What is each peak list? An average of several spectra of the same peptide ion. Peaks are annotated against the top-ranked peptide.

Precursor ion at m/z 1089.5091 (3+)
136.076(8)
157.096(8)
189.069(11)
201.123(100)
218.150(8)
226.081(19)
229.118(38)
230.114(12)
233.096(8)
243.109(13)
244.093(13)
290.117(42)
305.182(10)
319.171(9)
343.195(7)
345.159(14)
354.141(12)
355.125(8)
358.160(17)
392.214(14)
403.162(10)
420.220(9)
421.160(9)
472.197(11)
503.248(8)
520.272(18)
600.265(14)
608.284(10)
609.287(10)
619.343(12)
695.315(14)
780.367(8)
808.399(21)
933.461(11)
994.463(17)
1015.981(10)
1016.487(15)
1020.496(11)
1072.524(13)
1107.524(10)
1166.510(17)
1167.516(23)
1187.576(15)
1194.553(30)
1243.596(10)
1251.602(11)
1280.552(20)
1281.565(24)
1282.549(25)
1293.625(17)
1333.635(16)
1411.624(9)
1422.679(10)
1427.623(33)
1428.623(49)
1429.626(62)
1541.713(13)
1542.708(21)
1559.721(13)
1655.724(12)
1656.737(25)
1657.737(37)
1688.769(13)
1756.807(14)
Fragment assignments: 319.171 (y3+ +GSR), 420.220 (y4+ +T), 608.284 (y6+ +GM), 695.315 (y7+ +S), 808.399 (y8+ +L), 994.463 (y10+ +AD), 1166.510 (y12+ +GD), 1280.552 (y13+ +N), 1427.623 (y14+ +F), 1655.724 (y16+ +DI), 136.076 (Imm-Y), 1167.516 (y12+ M+1), 1281.565 (y13+ M+1), 1282.549 (y13+ M+2), 1428.623 (y14+ M+1), 1429.626 (y14+ M+2)
Proposed sequence: SYDLKDTLRTMGMVDIFNGDADLSGMTGSR
Probability correct: 90%
Calculated mass: 3265.5053 Da; Share of listed intensity explained: 31%; Cleavages seen: 10 of 29; Protein: Serpin B3 (SERPINB3, P29508); Order not fixed by the main ion series: S1-V14, D15-I16, G19-D20, A21-D22, G25-M26, G28-R30

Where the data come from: The sample was sourced from Homo sapiens. Frag. method: HCD.